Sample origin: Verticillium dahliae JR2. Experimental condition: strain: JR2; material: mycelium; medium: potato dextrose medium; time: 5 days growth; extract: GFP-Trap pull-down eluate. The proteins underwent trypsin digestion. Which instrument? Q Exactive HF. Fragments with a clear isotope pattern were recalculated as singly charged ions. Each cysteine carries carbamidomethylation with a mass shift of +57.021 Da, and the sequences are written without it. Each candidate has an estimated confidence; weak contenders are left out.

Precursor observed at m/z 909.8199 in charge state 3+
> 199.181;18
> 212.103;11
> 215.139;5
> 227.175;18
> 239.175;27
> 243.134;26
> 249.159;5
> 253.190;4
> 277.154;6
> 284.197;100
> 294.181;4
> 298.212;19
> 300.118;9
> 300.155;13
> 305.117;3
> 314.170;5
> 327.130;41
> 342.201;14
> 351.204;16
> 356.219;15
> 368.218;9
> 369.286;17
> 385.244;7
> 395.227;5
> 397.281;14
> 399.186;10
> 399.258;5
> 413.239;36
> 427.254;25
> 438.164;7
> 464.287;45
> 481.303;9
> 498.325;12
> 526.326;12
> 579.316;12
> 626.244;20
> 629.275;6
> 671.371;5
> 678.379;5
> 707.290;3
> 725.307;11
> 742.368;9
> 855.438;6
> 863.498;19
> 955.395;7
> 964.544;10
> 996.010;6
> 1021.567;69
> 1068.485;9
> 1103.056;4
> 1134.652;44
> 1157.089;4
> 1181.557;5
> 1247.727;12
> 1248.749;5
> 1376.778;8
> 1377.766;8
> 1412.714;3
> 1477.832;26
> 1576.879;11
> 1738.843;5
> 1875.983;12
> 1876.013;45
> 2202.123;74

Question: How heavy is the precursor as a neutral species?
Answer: 2726.438 Da, calculated as (m/z − 1.00728) × 3.

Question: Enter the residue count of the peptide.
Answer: It contains 26 residues.

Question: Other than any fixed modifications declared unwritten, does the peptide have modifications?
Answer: Modifications to report: none.

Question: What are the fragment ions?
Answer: 199.181 internal LL-CO; 212.103 internal PN; 215.139 internal LE-CO; 227.175 internal LL; 243.134 internal LE; 277.154 y2-NH3; 284.197 b3; 294.181 y2; 298.212 internal ALL; 300.118 internal DPS; 327.130 internal PND; 351.204 y3; 356.219 internal LLE; 369.286 a4; 385.244 internal IIGT; 395.227 y7-NH3²⁺; 397.281 b4; 399.186 internal PSDV; 413.239 internal EIIG; 427.254 internal ALLE; 464.287 y4; 498.325 a5; 526.326 b5; 579.316 y5; 626.244 internal PNDPSD; 629.275 internal PSDVTE; 678.379 y6; 863.498 y8; 964.544 y9; 996.010 y19²⁺; 1021.567 y10; 1134.652 y11; 1157.089 y22-H2O²⁺; 1247.727 y12; 1376.778 y13; 1477.832 y14; 1576.879 y15; 1876.013 y18; 2202.123 y21

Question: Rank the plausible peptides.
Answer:
* VALLEPNDPSDVTEIIGTGKVDLGFK: 0.99

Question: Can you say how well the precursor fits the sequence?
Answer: 0.0 ppm, based on a calculated m/z of 909.8199.